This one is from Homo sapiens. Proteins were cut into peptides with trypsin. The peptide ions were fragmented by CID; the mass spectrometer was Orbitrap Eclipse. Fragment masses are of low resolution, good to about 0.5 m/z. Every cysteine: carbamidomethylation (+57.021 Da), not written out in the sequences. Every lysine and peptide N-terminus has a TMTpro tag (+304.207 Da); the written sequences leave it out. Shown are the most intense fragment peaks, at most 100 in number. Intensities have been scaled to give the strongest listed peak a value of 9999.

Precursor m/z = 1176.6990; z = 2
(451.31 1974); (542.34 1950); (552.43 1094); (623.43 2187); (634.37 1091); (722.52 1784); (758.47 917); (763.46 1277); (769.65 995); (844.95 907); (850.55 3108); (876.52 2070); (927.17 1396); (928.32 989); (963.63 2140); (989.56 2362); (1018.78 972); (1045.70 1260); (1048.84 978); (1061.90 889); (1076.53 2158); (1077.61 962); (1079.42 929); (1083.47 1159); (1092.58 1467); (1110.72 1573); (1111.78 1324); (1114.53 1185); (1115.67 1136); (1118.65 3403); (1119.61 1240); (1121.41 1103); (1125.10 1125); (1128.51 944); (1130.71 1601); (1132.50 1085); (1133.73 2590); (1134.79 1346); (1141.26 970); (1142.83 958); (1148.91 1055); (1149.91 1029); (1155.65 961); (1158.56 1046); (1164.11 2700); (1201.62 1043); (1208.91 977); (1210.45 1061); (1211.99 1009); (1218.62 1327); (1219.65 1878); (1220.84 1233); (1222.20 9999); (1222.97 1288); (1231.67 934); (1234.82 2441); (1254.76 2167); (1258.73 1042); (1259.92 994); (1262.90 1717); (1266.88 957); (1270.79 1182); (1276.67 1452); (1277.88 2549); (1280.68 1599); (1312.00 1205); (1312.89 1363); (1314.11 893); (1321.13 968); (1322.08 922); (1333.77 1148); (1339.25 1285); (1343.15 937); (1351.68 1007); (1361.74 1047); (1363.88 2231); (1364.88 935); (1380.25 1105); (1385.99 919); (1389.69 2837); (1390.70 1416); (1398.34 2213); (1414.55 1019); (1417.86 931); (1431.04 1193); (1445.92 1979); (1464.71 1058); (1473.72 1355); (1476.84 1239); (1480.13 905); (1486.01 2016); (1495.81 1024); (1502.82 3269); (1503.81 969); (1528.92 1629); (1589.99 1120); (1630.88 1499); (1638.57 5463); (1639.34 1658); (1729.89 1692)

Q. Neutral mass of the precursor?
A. Mass (neutral) 2351.383 Da, computed as (m/z − 1.00728) × 2.

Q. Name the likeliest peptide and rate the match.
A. TVEELLETGLIQVATK 0.99

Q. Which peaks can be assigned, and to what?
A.
451.31  y1
552.43  y2
623.43  y3
722.52  y4
850.55  y5
963.63  y6
1133.73  y8
1234.82  y9
1363.88  y10
1476.84  y11
1589.99  y12
634.37  b3
763.46  b4
876.52  b5
989.56  b6
1118.65  b7
1219.65  b8
1276.67  b9
1389.69  b10
1502.82  b11
1630.88  b12
1258.73  b9-H2O
1119.61  b7 iso1
1134.79  y8 iso1
1220.84  b8 iso1
1259.92  b9-H2O iso1
1364.88  y10 iso1
1390.70  b10 iso1
1503.81  b11 iso1

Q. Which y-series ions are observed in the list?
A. y1, y2, y3, y4, y5, y6, y8, y9, y10, y11 and y12.

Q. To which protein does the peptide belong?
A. Kinectin (KTN1, Q86UP2), residues 746 to 761.

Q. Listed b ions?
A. b3, b4, b5, b6, b7, b8, b9, b10, b11 and b12.

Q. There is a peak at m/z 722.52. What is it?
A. m/z 722.52 is assigned as y4, that is, the last 4 residues (VATK), charge 1+.